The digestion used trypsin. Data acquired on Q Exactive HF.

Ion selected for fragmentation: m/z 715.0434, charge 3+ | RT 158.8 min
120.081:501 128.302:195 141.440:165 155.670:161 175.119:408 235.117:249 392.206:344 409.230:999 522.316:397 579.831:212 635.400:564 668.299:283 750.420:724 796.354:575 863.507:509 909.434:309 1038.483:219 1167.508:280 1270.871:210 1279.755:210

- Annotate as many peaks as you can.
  {"175.119": "y1 +R", "409.230": "y3 +PH", "522.316": "y4 +L", "635.400": "y5 +L", "750.420": "y6 +D", "863.507": "y7 +L", "668.299": "b6", "796.354": "b7 +Q", "909.434": "b8 +I", "1038.483": "b9 +E", "1167.508": "b10 +E", "392.206": "y3-17", "235.117": "int. PH"}

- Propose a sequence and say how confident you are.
  SDNHTLQIEEILDLLPHR - 0.99

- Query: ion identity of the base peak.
  m/z 409.230, ion y3, the last 3 residues (PHR), charge 1+.